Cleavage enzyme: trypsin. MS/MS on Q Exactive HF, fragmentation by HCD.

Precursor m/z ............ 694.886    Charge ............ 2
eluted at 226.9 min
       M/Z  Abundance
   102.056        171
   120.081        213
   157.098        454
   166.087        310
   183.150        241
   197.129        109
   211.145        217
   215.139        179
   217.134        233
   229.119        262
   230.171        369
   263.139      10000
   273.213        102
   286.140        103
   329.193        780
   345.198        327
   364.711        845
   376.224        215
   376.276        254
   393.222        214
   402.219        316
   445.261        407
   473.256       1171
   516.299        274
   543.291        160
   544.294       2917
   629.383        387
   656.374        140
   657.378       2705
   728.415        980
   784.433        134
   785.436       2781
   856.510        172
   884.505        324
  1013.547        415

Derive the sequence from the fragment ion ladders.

The uncharged mass of the precursor at m/z 694.886 (2+) is 1387.757 Da.

Reading from the C-terminal end, the y series starts at water plus a proton (19.018):
y1 166.087: +147.069 = F
y2 263.139: +97.052 = P
y3 376.224: +113.085 = L/I
From the last y ion to the whole peptide (MH+): 1012.54 = residues left unassigned

Reading from the N-terminal end, the b series starts at a proton (1.007):
b1 345.198: +344.191 = D with the terminal +229.16
b2 402.219: +57.021 = G
b3 473.256: +71.037 = A
b4 544.294: +71.038 = A
b5 657.378: +113.084 = L/I
b6 728.415: +71.037 = A
b7 785.436: +57.021 = G
b8 884.505: +99.069 = V
b9 1013.547: +129.042 = E
Gap from the last b ion to MH+ - H2O: 357.21 = residues left unassigned

Match = (+229.16)-DGAALAGVELPF, mass (calc.) = 1387.755 Da. These steps cannot tell L from I.

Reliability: secure, 99%
Peaks accounted for: imm. E (102.056); imm. F (120.081); int. GV (157.098); y1 (166.087); int. LP-CO (183.150); int. LP (211.145); int. VE (229.119); tag ion (230.171); y2 (263.139); int. GVE (286.140); b1 (345.198); y3 (376.224); b2 (402.219); a3 (445.261); b3 (473.256); a4 (516.299); b4 (544.294); a5 (629.383); b5 (657.378); b6 (728.415); b7 (785.436); a8 (856.510); b8 (884.505); b9 (1013.547)